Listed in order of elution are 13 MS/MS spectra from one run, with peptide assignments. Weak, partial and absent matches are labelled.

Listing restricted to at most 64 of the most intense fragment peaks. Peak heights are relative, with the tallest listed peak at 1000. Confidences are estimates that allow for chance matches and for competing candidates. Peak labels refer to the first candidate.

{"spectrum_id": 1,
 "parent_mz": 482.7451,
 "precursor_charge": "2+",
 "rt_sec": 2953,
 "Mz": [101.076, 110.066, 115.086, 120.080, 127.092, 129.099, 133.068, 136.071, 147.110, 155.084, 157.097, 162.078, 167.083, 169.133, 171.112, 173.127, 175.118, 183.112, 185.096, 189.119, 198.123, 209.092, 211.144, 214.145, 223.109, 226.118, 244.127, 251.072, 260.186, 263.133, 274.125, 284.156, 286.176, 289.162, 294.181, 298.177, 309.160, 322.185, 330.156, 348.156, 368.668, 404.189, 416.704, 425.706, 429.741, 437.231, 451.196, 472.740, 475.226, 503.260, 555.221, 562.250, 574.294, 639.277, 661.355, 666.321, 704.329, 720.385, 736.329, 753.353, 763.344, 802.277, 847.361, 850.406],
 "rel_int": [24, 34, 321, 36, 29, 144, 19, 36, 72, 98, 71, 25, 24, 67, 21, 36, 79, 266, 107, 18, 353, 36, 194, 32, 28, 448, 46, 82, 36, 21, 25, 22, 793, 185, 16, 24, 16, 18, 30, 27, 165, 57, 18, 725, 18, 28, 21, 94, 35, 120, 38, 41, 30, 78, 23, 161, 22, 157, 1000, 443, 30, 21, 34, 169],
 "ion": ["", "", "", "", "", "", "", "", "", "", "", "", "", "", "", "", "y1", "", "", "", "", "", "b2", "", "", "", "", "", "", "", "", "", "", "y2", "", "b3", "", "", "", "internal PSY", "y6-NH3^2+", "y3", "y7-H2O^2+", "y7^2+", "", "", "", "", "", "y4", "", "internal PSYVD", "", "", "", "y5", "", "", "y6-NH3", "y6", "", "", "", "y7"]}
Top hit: LPSYVDNR isolated at M+1
Chance of being right: 0.90
Source protein: Deoxyribonuclease II (HPBE_LOCUS6984, A0A183FJ39)

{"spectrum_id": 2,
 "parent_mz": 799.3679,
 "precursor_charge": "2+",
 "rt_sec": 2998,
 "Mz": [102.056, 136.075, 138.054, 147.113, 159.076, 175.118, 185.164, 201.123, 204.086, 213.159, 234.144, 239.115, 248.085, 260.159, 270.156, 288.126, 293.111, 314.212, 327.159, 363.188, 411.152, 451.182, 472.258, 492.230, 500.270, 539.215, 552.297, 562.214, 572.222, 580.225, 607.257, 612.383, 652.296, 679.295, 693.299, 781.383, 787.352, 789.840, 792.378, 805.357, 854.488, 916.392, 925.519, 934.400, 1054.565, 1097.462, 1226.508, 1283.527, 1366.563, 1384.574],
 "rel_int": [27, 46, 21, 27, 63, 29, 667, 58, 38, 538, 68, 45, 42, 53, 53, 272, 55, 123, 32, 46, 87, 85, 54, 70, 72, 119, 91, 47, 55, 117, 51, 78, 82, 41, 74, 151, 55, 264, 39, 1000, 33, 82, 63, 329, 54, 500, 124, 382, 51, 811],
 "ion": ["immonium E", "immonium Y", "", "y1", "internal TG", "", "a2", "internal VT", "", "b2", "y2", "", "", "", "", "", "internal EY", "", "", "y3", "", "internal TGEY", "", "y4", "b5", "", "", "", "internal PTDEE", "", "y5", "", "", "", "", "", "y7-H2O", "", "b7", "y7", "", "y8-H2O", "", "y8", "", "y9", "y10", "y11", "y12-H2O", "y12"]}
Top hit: IVTGEYEPTDEESK isolated at M+1
Chance of being right: 0.99

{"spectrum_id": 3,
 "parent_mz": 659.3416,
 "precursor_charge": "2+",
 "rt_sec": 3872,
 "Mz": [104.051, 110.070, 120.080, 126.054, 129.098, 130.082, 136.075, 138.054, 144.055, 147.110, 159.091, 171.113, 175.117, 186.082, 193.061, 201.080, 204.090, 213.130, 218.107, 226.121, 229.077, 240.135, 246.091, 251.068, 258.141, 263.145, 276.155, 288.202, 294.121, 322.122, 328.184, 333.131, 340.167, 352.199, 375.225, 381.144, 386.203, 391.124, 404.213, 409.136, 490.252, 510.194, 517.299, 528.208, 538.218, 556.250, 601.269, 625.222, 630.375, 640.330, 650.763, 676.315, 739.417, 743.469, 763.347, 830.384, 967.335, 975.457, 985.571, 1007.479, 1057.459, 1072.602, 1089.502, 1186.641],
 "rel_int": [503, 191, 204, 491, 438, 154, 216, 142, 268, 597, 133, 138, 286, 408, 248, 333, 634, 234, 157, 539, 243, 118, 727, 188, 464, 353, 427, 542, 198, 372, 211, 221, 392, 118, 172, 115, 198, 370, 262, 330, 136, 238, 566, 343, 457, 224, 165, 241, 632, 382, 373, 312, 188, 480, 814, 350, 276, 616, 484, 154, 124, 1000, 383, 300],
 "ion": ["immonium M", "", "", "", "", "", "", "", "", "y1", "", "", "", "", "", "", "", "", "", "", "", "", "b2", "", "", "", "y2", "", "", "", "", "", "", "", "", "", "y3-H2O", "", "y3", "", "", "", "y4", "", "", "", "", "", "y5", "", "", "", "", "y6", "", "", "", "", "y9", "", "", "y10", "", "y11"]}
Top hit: MNSGGQIILQQ[+0.9840]K
Chance of being right: 0.85
Other possibilities: MNSGGQIILQ[+0.9840]QK [0.05]
The fragments leave the site open.
Source protein: CVNH domain-containing protein (HPBE_LOCUS6989, A0A3P7X8M9)

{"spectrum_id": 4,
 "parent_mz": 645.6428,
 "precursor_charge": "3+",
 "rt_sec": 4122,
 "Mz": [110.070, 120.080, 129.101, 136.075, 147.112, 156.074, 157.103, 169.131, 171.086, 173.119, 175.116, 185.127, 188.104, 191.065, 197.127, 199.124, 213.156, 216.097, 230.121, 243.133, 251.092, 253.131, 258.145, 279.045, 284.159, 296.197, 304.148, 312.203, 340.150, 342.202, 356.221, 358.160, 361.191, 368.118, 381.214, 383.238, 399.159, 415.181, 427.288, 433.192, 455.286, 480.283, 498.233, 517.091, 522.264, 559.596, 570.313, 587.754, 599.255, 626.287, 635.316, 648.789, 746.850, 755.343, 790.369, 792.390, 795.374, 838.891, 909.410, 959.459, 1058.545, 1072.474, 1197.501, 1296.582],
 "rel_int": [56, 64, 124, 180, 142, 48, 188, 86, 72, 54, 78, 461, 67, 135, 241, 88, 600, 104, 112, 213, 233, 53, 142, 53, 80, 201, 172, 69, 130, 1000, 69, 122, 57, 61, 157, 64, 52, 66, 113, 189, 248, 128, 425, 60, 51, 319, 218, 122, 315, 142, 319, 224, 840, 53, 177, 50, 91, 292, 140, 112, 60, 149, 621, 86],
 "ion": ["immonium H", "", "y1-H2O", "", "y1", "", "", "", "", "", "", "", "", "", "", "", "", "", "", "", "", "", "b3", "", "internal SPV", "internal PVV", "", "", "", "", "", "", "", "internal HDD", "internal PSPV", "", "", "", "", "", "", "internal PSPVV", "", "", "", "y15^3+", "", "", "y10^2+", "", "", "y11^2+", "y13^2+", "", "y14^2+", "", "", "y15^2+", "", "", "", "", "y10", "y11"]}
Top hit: SGLPSPVVPEQHDDDVDK isolated at M+1
Chance of being right: 0.90

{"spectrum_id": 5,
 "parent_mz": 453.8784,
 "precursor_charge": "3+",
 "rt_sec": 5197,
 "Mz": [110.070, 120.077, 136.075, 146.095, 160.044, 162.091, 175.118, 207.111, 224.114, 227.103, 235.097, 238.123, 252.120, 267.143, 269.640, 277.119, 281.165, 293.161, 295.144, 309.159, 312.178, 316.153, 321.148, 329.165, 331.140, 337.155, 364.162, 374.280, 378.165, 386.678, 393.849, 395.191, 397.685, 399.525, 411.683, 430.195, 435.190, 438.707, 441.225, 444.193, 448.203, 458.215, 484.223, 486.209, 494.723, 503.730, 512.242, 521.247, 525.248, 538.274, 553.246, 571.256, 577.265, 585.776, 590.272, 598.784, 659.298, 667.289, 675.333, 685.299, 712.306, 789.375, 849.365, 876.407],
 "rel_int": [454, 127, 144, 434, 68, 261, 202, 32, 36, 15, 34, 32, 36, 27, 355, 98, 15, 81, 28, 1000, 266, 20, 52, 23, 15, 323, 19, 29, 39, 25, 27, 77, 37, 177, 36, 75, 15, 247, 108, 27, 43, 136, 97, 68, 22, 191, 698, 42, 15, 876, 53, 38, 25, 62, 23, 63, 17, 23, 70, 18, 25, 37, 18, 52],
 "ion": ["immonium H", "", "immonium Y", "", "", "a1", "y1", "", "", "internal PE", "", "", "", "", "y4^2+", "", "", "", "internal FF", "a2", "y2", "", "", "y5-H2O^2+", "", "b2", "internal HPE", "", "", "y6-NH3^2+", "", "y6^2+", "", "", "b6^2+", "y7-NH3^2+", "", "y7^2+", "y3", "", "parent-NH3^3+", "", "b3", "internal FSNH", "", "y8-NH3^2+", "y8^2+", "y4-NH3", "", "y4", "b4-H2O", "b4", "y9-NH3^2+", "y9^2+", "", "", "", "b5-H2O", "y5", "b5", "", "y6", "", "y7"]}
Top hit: [+26.0157]-YFFSNHPEHR
Chance of being right: 0.90
Source protein: GLOBIN domain-containing protein (HPBE_LOCUS15075, A0A183G1J6)

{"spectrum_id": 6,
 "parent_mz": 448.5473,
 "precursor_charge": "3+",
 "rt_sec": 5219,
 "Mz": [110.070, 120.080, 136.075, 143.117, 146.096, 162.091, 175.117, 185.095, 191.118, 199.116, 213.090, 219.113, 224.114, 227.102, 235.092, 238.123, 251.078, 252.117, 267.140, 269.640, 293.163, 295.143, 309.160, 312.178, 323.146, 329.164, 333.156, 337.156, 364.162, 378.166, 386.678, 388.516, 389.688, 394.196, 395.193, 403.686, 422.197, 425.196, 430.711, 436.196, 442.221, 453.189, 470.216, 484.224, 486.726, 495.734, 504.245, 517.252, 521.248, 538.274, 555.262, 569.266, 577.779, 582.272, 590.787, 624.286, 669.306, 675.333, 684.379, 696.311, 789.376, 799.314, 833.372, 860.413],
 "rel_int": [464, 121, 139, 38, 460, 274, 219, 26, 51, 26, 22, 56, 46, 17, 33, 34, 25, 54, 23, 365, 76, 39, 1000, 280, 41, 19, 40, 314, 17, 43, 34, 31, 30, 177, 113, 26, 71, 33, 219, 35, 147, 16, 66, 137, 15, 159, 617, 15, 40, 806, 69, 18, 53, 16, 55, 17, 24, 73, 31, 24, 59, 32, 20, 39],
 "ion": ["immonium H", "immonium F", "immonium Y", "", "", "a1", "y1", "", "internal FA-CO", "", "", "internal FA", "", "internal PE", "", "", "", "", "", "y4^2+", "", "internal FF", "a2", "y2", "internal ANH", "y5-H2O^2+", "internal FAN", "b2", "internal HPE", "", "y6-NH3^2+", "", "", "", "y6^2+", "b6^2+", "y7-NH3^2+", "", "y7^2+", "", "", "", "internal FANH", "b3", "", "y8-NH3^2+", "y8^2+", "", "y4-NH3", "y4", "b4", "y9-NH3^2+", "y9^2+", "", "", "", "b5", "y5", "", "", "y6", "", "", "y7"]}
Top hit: [+26.0157]-YFFANHPEHR
Chance of being right: 0.90
Source protein: GLOBIN domain-containing protein (HPBE_LOCUS21819, A0A183GH14)

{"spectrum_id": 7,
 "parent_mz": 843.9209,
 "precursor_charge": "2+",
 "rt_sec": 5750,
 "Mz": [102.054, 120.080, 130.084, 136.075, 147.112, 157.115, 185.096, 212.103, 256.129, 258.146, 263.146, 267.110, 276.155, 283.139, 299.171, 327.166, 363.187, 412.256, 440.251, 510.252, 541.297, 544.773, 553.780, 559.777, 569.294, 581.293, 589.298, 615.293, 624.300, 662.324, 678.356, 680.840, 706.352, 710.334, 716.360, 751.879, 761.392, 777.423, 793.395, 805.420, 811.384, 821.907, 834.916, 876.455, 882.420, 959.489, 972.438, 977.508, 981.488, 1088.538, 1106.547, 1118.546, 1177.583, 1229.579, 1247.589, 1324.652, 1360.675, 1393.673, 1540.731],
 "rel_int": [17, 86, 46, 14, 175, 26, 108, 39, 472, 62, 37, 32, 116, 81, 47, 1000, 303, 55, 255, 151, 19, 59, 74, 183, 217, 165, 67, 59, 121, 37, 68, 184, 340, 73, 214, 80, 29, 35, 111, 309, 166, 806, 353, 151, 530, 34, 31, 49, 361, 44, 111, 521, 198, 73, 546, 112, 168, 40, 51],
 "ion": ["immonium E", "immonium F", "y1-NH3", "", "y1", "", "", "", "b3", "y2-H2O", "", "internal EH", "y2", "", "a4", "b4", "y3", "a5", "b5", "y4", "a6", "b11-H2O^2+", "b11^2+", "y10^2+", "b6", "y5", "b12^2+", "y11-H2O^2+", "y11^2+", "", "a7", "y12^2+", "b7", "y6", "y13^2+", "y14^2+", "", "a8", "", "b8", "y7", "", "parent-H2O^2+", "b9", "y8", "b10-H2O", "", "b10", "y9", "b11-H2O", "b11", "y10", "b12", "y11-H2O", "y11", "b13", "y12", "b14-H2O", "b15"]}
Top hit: [+26.0157]-TGAAIEHVATEAFSEK
Chance of being right: 0.35

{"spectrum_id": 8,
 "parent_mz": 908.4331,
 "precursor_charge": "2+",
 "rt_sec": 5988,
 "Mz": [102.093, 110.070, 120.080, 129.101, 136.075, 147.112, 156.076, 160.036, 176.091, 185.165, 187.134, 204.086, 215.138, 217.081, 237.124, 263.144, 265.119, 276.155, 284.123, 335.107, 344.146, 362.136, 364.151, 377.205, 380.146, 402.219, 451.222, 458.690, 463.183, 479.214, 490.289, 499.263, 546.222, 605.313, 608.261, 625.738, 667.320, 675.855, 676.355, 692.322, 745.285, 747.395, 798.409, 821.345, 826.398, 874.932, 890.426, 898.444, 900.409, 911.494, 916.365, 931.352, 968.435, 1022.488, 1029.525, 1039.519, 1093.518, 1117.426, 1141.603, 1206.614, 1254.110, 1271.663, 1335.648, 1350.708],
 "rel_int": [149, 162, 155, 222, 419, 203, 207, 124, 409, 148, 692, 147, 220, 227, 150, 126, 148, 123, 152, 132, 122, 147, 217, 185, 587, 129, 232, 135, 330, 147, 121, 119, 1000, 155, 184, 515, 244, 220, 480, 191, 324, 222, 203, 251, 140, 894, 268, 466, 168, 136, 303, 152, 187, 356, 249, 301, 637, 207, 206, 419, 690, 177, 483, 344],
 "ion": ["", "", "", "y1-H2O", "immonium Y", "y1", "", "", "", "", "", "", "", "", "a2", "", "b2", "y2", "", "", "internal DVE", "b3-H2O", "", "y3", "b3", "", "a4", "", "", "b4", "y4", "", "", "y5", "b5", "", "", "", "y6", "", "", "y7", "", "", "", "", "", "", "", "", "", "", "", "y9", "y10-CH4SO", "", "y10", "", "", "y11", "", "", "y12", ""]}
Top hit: YTDVELAM[+15.9949]QAADLTEK isolated at M+2
Chance of being right: 0.99

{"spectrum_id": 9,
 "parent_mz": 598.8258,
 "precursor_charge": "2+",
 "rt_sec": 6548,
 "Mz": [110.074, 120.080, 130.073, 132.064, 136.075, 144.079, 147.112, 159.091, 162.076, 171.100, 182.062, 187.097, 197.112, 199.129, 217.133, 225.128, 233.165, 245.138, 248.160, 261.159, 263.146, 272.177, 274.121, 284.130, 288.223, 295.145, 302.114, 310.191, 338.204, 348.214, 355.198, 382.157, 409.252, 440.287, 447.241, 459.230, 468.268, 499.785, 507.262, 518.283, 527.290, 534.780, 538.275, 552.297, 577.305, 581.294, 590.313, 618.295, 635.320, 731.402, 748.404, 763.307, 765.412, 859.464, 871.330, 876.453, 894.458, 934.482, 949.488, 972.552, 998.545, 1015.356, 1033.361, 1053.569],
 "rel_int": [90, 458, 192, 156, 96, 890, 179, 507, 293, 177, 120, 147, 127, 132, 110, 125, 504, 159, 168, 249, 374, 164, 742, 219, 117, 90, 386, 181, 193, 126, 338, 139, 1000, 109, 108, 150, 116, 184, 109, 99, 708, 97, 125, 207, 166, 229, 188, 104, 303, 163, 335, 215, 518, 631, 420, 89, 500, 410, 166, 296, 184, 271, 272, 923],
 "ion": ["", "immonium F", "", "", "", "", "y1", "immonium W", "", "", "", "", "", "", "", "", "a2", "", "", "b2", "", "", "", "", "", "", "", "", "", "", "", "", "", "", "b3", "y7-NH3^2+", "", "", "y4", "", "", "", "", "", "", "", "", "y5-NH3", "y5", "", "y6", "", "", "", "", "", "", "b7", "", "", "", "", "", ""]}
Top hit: FLWIQVM[+15.9949]NK isolated at M+2
Chance of being right: 0.80

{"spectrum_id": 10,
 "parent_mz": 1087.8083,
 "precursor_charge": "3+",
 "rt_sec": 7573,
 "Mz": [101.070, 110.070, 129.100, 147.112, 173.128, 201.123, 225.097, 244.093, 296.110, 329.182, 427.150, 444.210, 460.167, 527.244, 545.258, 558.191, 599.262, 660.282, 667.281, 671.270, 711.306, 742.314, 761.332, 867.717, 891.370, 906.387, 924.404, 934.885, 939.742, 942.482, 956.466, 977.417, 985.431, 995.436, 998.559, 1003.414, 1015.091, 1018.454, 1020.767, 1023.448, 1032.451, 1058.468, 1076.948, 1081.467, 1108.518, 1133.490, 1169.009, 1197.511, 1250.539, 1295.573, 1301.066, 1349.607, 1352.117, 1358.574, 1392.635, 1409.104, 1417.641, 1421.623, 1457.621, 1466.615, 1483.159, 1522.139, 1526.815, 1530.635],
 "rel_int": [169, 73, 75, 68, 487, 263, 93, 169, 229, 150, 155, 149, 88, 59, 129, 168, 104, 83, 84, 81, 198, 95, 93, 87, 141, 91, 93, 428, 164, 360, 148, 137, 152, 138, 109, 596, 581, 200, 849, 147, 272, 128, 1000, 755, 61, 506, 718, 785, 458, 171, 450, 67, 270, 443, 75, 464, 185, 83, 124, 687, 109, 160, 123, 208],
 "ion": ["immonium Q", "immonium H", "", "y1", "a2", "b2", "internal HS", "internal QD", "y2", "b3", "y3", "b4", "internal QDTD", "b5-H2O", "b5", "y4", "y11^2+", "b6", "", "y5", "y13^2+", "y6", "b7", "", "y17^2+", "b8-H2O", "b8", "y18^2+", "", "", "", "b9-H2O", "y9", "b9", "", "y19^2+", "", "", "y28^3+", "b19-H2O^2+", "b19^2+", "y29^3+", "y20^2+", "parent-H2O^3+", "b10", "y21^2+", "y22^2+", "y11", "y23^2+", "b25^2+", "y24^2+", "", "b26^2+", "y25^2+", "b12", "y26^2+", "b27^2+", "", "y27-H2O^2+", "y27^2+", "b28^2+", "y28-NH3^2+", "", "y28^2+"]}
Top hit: SLQDTDTYAIFHSSGTDSHPDGSVALMMC[+45.9877]K isolated at M+1
Chance of being right: 0.99
Source protein: Sushi domain-containing protein (HPBE_LOCUS4313, A0A183FDI6)

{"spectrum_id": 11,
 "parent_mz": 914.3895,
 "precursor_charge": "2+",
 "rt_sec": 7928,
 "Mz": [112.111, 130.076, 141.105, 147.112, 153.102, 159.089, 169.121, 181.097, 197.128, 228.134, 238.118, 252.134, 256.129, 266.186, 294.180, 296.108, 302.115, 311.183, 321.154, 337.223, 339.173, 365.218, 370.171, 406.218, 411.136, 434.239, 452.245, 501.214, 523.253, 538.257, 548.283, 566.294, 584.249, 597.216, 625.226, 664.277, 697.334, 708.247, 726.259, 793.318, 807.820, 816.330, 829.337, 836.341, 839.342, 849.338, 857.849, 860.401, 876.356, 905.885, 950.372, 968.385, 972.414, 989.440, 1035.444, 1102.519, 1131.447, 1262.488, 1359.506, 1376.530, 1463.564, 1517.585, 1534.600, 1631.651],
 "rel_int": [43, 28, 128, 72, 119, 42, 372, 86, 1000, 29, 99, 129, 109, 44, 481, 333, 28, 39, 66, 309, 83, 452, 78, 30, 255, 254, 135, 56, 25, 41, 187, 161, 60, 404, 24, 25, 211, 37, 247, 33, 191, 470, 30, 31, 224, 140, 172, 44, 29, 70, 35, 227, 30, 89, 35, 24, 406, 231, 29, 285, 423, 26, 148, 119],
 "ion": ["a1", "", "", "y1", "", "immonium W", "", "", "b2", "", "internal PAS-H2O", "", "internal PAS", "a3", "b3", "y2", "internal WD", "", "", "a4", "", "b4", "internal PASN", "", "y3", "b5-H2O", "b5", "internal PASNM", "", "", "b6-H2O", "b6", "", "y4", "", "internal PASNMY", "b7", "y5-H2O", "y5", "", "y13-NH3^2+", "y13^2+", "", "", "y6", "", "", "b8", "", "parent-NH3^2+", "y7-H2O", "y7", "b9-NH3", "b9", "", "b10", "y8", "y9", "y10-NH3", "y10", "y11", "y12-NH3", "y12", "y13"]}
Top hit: [+26.0157]-LGPASNMYELEWDC[+45.9877]K
Chance of being right: 0.85
Source protein: Venom allergen/ancylostoma secreted protein-like 3 isoform 1 (G4XWX0)

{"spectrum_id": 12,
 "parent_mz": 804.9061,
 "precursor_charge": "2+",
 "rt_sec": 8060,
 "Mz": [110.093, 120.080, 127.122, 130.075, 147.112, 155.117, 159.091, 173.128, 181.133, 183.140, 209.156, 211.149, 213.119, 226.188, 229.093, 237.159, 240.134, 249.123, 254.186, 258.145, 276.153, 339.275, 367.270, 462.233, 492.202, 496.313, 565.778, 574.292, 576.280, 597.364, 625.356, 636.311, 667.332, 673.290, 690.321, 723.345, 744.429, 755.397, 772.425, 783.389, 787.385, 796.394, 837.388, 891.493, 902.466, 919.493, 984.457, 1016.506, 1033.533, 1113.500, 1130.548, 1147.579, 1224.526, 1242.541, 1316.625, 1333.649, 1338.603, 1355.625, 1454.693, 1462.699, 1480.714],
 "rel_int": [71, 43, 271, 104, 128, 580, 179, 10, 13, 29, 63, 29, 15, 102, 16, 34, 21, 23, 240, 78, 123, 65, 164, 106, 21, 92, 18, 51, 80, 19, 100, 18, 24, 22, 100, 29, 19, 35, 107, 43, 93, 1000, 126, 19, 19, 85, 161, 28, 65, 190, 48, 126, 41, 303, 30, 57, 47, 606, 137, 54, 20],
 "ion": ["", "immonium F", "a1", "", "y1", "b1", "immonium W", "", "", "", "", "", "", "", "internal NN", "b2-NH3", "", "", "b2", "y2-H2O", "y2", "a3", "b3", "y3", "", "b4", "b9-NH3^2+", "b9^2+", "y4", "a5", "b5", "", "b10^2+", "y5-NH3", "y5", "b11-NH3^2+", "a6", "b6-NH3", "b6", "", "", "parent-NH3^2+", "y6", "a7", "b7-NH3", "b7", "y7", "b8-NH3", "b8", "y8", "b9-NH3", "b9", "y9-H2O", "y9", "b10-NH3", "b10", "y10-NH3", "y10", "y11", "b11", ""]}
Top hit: [+26.0157]-KVIEEFFNNWEK
Chance of being right: 0.90

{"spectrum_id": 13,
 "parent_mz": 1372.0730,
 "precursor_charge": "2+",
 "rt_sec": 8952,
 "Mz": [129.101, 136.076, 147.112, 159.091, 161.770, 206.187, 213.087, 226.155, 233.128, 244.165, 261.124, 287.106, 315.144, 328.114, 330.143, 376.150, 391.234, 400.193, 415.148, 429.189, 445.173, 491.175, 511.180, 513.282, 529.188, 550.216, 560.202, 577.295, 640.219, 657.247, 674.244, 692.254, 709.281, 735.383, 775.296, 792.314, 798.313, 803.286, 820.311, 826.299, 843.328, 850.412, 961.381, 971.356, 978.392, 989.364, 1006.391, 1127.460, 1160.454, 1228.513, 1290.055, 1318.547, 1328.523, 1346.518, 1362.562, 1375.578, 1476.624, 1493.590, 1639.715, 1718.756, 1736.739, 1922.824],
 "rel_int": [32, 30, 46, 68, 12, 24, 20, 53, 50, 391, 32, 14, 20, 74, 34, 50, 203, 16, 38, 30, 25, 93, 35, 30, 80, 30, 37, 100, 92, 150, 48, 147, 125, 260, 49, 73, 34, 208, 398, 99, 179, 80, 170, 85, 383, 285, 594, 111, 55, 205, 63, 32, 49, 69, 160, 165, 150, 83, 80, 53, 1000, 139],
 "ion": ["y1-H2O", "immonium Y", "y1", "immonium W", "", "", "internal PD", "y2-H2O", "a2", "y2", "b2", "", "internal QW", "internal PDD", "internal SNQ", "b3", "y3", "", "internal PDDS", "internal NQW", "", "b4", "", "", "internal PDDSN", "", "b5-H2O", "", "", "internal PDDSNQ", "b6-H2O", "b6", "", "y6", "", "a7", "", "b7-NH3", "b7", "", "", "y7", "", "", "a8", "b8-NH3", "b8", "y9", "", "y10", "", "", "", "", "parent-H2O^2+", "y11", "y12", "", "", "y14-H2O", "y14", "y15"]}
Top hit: YPDDSNQWPYTFTC[+45.9877]QDGTWFPK isolated at M+1
Chance of being right: 0.99
Source protein: Sushi domain-containing protein (HPBE_LOCUS1973, A0A183F730)

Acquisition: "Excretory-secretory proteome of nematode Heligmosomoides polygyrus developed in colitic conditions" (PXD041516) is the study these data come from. Taxonomy: Heligmosomoides polygyrus bakeri. The study compares the excretory-secretory proteins of Heligmosomoides polygyrus bakeri fourth-stage larvae, males and females, that developed in mice with dextran sulphate sodium-induced colitis or in untreated control mice. Larvae were collected six days after infection, cultured by sex, and their secreted proteins identified by LC-MS/MS. The sample: material: excretory-secretory products; time: L4 stage (6 days post infection). Proteolysis: trypsin. Measurements were performed with LTQ Orbitrap Elite as the instrument.